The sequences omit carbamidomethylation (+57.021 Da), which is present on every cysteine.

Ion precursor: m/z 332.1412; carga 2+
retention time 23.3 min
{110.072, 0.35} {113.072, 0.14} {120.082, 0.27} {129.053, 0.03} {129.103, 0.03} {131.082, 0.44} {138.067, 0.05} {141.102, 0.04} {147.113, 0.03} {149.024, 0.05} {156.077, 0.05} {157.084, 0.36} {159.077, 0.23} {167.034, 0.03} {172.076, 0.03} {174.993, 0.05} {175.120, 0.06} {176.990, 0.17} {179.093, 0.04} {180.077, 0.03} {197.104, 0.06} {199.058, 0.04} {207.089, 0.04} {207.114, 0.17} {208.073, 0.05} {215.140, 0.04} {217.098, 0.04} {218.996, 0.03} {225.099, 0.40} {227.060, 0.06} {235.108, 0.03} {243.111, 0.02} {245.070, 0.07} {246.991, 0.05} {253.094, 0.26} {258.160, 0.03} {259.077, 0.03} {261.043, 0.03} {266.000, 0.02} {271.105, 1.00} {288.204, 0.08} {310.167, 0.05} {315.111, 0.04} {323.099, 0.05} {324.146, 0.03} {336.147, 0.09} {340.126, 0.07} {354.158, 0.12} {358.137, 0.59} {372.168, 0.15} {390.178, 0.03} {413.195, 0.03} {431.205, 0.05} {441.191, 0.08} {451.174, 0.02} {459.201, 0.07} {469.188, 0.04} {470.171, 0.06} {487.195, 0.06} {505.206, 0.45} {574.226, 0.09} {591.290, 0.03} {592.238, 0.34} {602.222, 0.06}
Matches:
1. ASFSHD | 90%
PTMs: none
Chemical formula: C28H38N8O11
Mass error: +2.8 ppm
Matched intensity: 69%
Protein's organism: Homo sapiens
Residues whose order the peaks leave open: H5-D6
Assignments:
{110.072, 0.35}(imm(H)) {113.072, 0.14}(none) {120.082, 0.27}(imm(F)) {129.053, 0.03}(none) {129.103, 0.03}(none) {131.082, 0.44}(a2) {138.067, 0.05}(none) {141.102, 0.04}(none) {147.113, 0.03}(none) {149.024, 0.05}(none) {156.077, 0.05}(none) {157.084, 0.36}(none) {159.077, 0.23}(b2) {167.034, 0.03}(none) {172.076, 0.03}(none) {174.993, 0.05}(none) {175.120, 0.06}(none) {176.990, 0.17}(none) {179.093, 0.04}(none) {180.077, 0.03}(none) {197.104, 0.06}(SH-CO internal) {199.058, 0.04}(none) {207.089, 0.04}(SH-H2O internal) {207.114, 0.17}(SF-CO internal) {208.073, 0.05}(none) {215.140, 0.04}(none) {217.098, 0.04}(SF-H2O internal) {218.996, 0.03}(none) {225.099, 0.40}(SH internal) {227.060, 0.06}(none) {235.108, 0.03}(SF internal) {243.111, 0.02}(none) {245.070, 0.07}(none) {246.991, 0.05}(none) {253.094, 0.26}(y2-H2O) {258.160, 0.03}(none) {259.077, 0.03}(none) {261.043, 0.03}(none) {266.000, 0.02}(none) {271.105, 1.00}(y2) {288.204, 0.08}(none) {310.167, 0.05}(none) {315.111, 0.04}(none) {323.099, 0.05}(none) {324.146, 0.03}(none) {336.147, 0.09}(none) {340.126, 0.07}(y3-H2O) {354.158, 0.12}(FSH-H2O internal) {358.137, 0.59}(y3) {372.168, 0.15}(FSH internal) {390.178, 0.03}(none) {413.195, 0.03}(none) {431.205, 0.05}(none) {441.191, 0.08}(none) {451.174, 0.02}(none) {459.201, 0.07}(SFSH internal) {469.188, 0.04}(none) {470.171, 0.06}(none) {487.195, 0.06}(y4-H2O) {505.206, 0.45}(y4) {574.226, 0.09}(y5-H2O) {591.290, 0.03}(none) {592.238, 0.34}(y5) {602.222, 0.06}(none)

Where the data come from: Source species: Homo sapiens. Fragmentation | HCD.